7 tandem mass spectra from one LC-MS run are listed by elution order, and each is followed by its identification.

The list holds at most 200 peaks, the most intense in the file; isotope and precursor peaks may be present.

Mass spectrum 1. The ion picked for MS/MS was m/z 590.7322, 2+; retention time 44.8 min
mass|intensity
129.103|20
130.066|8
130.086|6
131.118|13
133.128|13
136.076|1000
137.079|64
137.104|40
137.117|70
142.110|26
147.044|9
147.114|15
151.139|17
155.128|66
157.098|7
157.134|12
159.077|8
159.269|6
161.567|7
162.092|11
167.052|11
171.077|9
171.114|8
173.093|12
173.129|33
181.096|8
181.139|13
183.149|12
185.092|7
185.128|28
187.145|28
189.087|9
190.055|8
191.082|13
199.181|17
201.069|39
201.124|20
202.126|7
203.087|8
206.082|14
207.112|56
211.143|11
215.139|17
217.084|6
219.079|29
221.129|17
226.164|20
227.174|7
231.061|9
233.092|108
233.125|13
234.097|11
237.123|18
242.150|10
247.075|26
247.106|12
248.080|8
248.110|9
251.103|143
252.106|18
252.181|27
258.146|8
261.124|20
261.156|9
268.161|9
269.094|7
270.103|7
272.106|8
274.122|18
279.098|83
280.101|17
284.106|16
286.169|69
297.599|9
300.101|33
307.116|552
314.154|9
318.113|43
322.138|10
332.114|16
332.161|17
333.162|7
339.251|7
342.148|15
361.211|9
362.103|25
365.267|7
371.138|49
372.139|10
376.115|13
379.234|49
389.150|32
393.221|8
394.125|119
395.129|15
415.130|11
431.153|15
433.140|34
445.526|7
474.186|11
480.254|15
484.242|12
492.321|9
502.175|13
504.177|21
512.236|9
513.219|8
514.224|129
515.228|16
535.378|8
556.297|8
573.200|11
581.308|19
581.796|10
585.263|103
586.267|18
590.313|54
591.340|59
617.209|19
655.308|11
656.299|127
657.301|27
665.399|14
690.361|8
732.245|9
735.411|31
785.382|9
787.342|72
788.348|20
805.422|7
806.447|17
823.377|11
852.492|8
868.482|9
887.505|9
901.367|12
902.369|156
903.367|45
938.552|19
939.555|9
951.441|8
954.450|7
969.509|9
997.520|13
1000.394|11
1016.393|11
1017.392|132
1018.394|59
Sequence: YDDMAAC[+125.0477]MK[+8.0142] [90%]
Peak assignments: y1 (155.13), y2 (286.17), y3 (514.22), y4 (585.26), y5 (656.30), y6 (787.34), y7 (902.37), y8 (1017.39), b2 (279.10), b3 (394.13), y1-H2O (137.12), b3-H2O (376.12), a2 (251.10), internal MA (203.09), internal DM-CO (219.08), internal DD (231.06), internal DM (247.08), internal AC[+125.0477]-CO (272.11), internal MAA (274.12), internal AC[+125.0477] (300.10), internal DMA (318.11), internal DDM (362.10), internal AAC[+125.0477] (371.14), internal DMAA (389.15), internal DDMA (433.14), immonium Y (136.08), immonium Y isotope (137.08), internal DM isotope (248.08), a2 isotope (252.11), b2 isotope (280.10), internal AAC[+125.0477] isotope (372.14), b3 isotope (395.13), y3 isotope (515.23), y4 isotope (586.27), y5 isotope (657.30), y6 isotope (788.35), y7 isotope (903.37), y8 isotope (1018.39)

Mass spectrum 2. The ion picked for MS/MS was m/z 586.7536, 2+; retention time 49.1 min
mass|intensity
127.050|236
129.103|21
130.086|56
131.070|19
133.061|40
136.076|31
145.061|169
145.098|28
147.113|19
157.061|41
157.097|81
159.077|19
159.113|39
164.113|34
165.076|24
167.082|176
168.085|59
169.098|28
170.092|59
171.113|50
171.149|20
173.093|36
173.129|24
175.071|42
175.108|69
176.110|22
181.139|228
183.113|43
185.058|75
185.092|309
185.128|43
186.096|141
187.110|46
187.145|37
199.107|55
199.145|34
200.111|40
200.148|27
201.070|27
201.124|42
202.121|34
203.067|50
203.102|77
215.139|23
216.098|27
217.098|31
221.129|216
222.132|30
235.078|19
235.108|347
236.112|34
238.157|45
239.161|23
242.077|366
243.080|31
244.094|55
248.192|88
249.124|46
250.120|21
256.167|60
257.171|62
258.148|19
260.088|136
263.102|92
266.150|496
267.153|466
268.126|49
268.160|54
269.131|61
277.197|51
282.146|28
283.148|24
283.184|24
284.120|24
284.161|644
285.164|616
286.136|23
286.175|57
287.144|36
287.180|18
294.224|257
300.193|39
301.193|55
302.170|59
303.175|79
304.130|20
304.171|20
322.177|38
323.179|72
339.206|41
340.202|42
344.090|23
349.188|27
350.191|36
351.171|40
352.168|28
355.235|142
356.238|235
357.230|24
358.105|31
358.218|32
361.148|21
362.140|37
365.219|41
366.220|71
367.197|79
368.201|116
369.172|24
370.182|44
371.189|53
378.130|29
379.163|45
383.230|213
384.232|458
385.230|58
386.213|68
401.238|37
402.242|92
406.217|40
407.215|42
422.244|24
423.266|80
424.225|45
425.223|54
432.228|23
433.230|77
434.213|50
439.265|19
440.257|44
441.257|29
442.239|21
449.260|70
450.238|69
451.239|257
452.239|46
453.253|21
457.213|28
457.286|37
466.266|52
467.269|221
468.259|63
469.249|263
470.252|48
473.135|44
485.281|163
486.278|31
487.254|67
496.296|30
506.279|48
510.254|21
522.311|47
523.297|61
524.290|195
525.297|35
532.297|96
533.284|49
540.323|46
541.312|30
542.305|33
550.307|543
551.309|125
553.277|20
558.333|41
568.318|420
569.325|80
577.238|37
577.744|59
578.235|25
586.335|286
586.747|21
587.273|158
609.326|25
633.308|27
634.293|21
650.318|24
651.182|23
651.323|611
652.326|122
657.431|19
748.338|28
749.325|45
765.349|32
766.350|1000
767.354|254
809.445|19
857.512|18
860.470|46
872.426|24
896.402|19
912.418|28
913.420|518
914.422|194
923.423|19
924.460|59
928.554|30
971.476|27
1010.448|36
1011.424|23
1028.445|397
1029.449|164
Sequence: GSDFDC[+125.0477]ELR[+6.0201] [90%]
Peak assignments: y1 (181.14), y2 (294.22), y3 (423.27), y4 (651.32), y5 (766.35), y6 (913.42), y6^2 (457.21), y7 (1028.45), b2 (145.06), b3 (260.09), y1-NH3 (164.11), y2-NH3 (277.20), y4-H2O (633.31), y4-NH3 (634.29), y5-H2O (748.34), y5-NH3 (749.33), y7-NH3 (1011.42), b2-H2O (127.05), b3-H2O (242.08), parent-H2O^2 (577.74), internal DFD (378.13), internal DC[+125.0477]E (473.14), b3-H2O isotope (243.08), y4 isotope (652.33), y5 isotope (767.35), y6 isotope (914.42), y7 isotope (1029.45)

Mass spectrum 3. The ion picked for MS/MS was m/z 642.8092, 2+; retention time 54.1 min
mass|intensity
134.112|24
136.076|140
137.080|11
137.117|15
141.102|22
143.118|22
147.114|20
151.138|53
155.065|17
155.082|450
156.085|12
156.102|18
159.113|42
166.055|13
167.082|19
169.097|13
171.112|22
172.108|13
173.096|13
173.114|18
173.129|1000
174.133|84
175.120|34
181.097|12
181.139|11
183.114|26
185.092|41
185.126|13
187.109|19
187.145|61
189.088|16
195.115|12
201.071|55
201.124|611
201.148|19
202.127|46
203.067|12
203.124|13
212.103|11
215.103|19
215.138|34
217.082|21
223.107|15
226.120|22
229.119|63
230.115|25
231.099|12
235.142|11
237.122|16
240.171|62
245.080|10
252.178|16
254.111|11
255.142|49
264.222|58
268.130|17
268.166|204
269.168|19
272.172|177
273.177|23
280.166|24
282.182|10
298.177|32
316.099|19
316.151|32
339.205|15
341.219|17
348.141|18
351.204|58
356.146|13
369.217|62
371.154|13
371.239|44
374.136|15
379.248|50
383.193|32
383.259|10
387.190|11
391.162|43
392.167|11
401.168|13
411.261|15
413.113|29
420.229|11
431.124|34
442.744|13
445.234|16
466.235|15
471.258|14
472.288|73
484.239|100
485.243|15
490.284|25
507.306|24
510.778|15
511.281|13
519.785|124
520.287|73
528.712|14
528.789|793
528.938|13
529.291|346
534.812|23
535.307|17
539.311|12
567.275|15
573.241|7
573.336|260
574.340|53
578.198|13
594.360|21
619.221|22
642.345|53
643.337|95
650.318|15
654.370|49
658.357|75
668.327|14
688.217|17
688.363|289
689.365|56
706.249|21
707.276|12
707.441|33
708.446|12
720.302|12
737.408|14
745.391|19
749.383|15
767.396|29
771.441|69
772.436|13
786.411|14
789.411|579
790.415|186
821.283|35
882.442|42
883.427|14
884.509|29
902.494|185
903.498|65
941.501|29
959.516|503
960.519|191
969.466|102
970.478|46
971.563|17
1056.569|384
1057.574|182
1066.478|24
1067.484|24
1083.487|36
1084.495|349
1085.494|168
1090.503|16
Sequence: TVDSC[+125.0477]FQDLK[+4.0251] [90%]
Peak assignments: y1 (151.14), y2 (264.22), y3 (379.25), y4 (507.31), y5 (654.37), y6 (882.44), y7 (969.47), y8 (1084.50), b2 (201.12), b3 (316.15), y1-NH3 (134.11), y4-NH3 (490.28), y8-H2O (1066.48), b2-H2O (183.11), a2 (173.13), internal FQD (391.16), internal DSC[+125.0477]-H2O (413.11), internal DSC[+125.0477] (431.12), internal C[+125.0477]FQD (619.22), a2 isotope (174.13), b2 isotope (202.13), internal FQD isotope (392.17), y7 isotope (970.48), y8-H2O isotope (1067.48), y8 isotope (1085.49)

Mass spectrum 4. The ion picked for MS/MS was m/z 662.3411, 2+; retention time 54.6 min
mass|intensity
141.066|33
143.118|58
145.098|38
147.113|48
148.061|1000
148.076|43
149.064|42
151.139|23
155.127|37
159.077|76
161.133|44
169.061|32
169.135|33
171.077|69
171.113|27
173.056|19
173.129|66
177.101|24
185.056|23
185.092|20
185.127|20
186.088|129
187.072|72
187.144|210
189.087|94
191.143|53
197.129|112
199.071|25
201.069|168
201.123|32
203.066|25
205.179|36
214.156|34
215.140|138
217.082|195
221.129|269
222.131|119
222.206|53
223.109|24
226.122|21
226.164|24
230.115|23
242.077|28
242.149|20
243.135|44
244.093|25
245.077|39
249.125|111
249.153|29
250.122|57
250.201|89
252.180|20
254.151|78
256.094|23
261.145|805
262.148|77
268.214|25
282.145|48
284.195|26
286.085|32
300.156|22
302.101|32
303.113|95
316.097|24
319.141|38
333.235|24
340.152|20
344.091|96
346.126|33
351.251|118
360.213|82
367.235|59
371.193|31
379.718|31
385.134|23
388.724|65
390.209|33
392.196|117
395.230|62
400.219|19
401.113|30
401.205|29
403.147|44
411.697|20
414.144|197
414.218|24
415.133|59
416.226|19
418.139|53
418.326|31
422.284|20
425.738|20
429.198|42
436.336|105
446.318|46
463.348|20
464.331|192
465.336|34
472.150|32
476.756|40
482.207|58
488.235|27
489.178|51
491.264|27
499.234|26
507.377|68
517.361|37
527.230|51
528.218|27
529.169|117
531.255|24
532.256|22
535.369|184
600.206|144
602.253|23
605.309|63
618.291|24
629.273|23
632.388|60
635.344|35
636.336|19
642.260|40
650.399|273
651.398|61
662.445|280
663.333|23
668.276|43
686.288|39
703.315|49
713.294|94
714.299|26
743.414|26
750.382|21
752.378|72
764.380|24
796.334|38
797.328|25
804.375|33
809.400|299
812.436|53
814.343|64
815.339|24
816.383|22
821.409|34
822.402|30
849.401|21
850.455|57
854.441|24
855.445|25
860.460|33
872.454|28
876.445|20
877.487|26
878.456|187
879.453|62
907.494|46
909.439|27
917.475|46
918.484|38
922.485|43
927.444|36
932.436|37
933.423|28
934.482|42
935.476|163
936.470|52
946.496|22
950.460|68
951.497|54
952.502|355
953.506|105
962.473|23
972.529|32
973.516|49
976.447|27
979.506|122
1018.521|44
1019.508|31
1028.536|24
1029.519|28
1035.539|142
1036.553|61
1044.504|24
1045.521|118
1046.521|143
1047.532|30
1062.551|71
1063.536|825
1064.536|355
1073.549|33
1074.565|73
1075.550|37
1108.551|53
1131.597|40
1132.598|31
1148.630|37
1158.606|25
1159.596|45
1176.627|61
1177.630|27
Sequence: K[+8.0142]ITIADC[+125.0477]GQLE [90%]
Peak assignments: y1 (148.06), y2 (261.15), b2 (250.20), b3 (351.25), b4 (464.33), b5 (535.37), b6 (650.40), b7 (878.46), b8 (935.48), b9 (1063.54), b10 (1176.63), y2-H2O (243.14), y3-H2O (371.19), y4-NH3 (429.20), b3-H2O (333.24), b4-H2O (446.32), b5-H2O (517.36), b6-H2O (632.39), b8-H2O (917.48), b9-H2O (1045.52), b9-NH3 (1046.52), b10-H2O (1158.61), b10-NH3 (1159.60), a2 (222.21), a4 (436.34), a5 (507.38), a7 (850.46), a9 (1035.54), a10 (1148.63), internal AD-CO (159.08), internal IA (185.13), internal GQ (186.09), internal AD (187.07), internal IT-CO (187.14), internal IT-H2O (197.13), internal QL-CO (214.16), internal IT (215.14), internal QL (242.15), internal C[+125.0477]G (286.09), internal IAD (300.16), internal DC[+125.0477]-CO (316.10), internal DC[+125.0477] (344.09), internal DC[+125.0477]G (401.11), internal TIAD (401.21), internal C[+125.0477]GQ (414.14), internal ADC[+125.0477]G (472.15), internal C[+125.0477]GQL (527.23), internal DC[+125.0477]GQ (529.17), y1 isotope (149.06), y2 isotope (262.15), b4 isotope (465.34), b6 isotope (651.40), b7 isotope (879.45), b8-H2O isotope (918.48), b9-NH3 isotope (1047.53), b9 isotope (1064.54), b10 isotope (1177.63)

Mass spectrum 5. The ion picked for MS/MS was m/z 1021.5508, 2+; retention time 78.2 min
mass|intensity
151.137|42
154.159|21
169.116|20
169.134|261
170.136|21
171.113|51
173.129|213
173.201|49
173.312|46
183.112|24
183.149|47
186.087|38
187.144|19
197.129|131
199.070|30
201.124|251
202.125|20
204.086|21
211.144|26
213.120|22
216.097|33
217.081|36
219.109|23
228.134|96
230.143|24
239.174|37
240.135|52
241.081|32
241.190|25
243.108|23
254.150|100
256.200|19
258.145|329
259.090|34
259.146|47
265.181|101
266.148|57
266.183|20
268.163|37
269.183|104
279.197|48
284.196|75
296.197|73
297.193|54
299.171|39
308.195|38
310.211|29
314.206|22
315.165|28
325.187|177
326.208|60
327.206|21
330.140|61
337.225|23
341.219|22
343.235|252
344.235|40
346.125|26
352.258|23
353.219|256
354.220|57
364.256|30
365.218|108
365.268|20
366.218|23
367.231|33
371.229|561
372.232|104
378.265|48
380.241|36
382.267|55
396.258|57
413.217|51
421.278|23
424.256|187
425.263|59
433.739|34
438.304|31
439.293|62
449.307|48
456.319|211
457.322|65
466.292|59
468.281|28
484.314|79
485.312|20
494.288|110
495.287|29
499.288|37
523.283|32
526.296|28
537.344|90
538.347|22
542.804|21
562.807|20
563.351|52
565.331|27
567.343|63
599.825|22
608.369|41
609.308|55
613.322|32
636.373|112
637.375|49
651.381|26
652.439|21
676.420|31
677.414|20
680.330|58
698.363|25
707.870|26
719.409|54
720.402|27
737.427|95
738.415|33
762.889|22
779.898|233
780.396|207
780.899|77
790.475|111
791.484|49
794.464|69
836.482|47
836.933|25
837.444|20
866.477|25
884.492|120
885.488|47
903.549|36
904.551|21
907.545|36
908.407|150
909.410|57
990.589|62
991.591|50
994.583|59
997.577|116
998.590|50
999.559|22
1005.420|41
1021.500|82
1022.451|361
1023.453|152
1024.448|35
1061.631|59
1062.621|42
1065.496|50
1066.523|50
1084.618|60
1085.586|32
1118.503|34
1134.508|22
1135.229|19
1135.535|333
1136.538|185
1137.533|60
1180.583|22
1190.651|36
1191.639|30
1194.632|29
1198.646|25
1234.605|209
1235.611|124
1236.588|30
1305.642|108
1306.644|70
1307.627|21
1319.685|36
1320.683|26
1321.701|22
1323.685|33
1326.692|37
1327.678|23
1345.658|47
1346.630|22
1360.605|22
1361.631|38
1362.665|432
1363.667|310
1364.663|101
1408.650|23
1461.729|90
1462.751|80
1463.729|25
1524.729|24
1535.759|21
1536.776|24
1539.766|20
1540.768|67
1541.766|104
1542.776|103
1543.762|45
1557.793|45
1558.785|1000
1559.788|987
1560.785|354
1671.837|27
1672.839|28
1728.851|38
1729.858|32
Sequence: ISLGLPVGAVINC[+125.0477]ADNTGAK[+4.0251] [90%]
Peak assignments: y1 (151.14), y3 (279.20), y4 (380.24), y5 (494.29), y8 (908.41), y10 (1135.54), y11 (1234.61), y12 (1305.64), y13 (1362.67), y14 (1461.73), y15 (1558.79), y15^2 (779.90), b2 (201.12), b3 (314.21), b4 (371.23), b5 (484.31), y9-NH3 (1005.42), y10-NH3 (1118.50), y15-H2O (1540.77), y15-NH3 (1541.77), b2-H2O (183.11), b3-H2O (296.20), b4-H2O (353.22), b6-H2O (563.35), b9-H2O (790.48), a2 (173.13), a4 (343.24), a5 (456.32), internal PV-CO (169.13), internal LG (171.11), internal LP-CO (183.15), internal PV (197.13), internal LP (211.14), internal NT (216.10), internal IN (228.13), internal SLG-H2O (240.14), internal PVG (254.15), internal SLG (258.15), internal LGL (284.20), internal LPV (310.21), internal PVGA (325.19), internal VIN (327.21), internal GAVI (341.22), internal PVGAV (424.26), internal PVGAVI (537.34), internal PV-CO isotope (170.14), b2 isotope (202.13), internal SLG isotope (259.15), a4 isotope (344.24), b4-H2O isotope (354.22), b4 isotope (372.23), internal PVGAV isotope (425.26), a5 isotope (457.32), b5 isotope (485.31), y5 isotope (495.29), internal PVGAVI isotope (538.35), y15^2 isotope (780.40), y15^2 2nd isotope (780.90), b9-H2O isotope (791.48), y8 isotope (909.41), y10 isotope (1136.54), y10 2nd isotope (1137.53), y11 isotope (1235.61), y12 isotope (1306.64), y13 isotope (1363.67), y13 2nd isotope (1364.66), y15-NH3 isotope (1542.78), y15 isotope (1559.79), y15 2nd isotope (1560.79)

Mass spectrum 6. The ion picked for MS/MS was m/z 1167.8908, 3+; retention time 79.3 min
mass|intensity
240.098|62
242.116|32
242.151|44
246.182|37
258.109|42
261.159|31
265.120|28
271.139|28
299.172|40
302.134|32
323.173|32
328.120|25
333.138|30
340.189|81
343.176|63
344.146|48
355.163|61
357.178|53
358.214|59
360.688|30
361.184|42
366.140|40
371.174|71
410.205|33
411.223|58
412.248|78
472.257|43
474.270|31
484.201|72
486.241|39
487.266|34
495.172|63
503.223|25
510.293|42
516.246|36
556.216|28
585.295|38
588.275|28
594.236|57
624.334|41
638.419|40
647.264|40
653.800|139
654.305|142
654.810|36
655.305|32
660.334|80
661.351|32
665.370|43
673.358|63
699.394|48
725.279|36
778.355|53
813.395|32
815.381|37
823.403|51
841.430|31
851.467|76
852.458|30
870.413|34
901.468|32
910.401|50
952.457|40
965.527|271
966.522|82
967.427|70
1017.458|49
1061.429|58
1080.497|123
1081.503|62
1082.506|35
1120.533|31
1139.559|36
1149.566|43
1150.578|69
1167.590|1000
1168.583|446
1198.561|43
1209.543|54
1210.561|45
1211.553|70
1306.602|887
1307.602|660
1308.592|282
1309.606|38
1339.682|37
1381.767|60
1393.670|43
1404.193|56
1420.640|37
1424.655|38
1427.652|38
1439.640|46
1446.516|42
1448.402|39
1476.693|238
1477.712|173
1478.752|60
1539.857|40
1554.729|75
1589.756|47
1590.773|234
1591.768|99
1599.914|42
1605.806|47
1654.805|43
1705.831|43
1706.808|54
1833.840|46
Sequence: VSDYEMK[+114.0429]LMDLDVEQLGIPEQEYSC[+125.0477]VVK selected as M+2 [90%]
Peak assignments: y2 (246.18), y5 (660.33), y6 (823.40), y7 (952.46), y9 (1209.54), y10 (1306.60), y10^2 (653.80), y12 (1476.69), y13 (1589.76), b3 (302.13), b5 (594.24), b6 (725.28), b7 (967.43), b8 (1080.50), b9 (1211.55), b11 (1439.64), b20^2 (1210.56), b23^2 (1420.64), y25-H2O^2 (1590.77), internal QLG (299.17), internal IPE (340.19), internal DLD (344.15), internal PEQ (355.16), internal VEQ (357.18), internal PEQE (484.20), internal MK[+114.0429]L (487.27), internal SDYE (495.17), internal EMK[+114.0429] (503.22), internal PEQEY (647.26), y10^2 isotope (654.31), y10^2 2nd isotope (654.81), b8 isotope (1081.50), b8 2nd isotope (1082.51), y10 isotope (1307.60)

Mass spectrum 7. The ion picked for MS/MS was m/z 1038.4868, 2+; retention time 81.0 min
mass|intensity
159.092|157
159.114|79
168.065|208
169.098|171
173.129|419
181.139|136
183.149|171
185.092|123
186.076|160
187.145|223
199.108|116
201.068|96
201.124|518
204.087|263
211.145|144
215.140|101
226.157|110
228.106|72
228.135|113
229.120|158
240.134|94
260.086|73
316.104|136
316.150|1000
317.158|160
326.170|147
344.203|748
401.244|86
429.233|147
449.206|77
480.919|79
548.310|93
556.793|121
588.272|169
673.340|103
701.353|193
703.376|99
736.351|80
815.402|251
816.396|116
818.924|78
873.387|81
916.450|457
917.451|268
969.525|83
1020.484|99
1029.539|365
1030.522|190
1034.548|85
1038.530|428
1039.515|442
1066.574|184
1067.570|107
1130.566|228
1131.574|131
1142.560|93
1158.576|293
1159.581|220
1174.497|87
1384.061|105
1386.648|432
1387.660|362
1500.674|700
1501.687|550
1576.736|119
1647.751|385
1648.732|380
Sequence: SLDLFNC[+125.0477]EITNLEDYR[+6.0201] [90%]
Peak assignments: y1 (181.14), y2 (344.20), y4 (588.27), y5 (701.35), y6 (815.40), y7 (916.45), y8 (1029.54), y9 (1158.58), y10 (1386.65), y11 (1500.67), y12 (1647.75), b2 (201.12), b3 (316.15), b4 (429.23), a2 (173.13), internal IT-CO (187.15), internal IT (215.14), internal NL (228.14), internal LD (229.12), y7 isotope (917.45), y9 isotope (1159.58), y10 isotope (1387.66), y11 isotope (1501.69)

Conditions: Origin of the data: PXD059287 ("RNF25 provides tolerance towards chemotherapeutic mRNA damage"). The sample was obtained from Homo sapiens. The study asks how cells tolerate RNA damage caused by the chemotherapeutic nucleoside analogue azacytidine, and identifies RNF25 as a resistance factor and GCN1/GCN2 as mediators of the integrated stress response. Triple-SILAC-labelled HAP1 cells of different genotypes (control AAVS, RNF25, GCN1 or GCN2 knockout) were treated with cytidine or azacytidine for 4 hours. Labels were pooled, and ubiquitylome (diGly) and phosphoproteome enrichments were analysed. Conditions of this sample: strain: HAP1; material: cells; dose: 5 µM; time: 4 hours; extract: diGly (ubiquitin remnant) peptide enrichment. Protease used: trypsin. Mass spectrometer: Q Exactive Plus. Fragmentation method: HCD.